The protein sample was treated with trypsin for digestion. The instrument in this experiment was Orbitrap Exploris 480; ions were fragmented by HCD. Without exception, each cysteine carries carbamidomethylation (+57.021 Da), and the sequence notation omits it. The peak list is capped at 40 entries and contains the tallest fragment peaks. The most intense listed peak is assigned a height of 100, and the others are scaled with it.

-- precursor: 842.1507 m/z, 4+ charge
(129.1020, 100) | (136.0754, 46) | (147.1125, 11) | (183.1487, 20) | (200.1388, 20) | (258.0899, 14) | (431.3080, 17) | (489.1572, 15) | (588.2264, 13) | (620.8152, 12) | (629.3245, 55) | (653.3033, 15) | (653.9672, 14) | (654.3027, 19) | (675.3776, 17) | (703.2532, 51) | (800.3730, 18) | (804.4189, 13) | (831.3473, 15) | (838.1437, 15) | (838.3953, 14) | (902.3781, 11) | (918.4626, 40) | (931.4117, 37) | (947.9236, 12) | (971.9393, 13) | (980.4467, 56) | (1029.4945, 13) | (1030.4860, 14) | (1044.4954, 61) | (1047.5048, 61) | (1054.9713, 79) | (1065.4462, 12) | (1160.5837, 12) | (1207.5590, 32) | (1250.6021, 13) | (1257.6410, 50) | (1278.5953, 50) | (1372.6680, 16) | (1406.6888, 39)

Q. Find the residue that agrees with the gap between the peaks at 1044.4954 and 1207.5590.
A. Subtraction gives 163.0636, which matches the residue mass of tyrosine (Y) (163.0633).

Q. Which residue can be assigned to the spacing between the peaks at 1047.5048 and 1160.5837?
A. A residue mass of 113.0841, that of leucine or isoleucine (L/I), matches the observed gap of 113.0789.

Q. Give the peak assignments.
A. 147.11 (y1), 431.31 (y3), 675.38 (y5), 804.42 (y6), 918.46 (y7), 1047.50 (y8), 1160.58 (y9), 1257.64 (y10), 629.32 (y10^2), 1372.67 (y11), 980.45 (y16^2), 653.97 (y16^3), 653.30 (b5), 800.37 (b6), 931.41 (b7), 1044.50 (b8), 1207.56 (b9), 1278.60 (b10), 1406.69 (b11), 947.92 (b15^2), 1054.97 (b17^2), 129.10 (y1-H2O), 1029.49 (y8-H2O), 1030.49 (y8-NH3), 620.82 (y10-NH3^2), 971.94 (y16-NH3^2), 1250.60 (a10), 200.14 (internal AK), 258.09 (internal PC), 489.16 (internal PCCA), 588.23 (internal PCCAV), 703.25 (internal PCCAVD), 136.08 (immonium Y), 654.30 (y16^3+i)

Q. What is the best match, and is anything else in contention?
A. YARFDFMLYAKPCCAVDPIENEEDRKK [high]

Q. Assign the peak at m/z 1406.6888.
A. m/z 1406.6888, ion b11, the first 11 residues (YARFDFMLYAK), charge 1+.

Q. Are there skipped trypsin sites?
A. After R3, R25 and K26; 3 in total.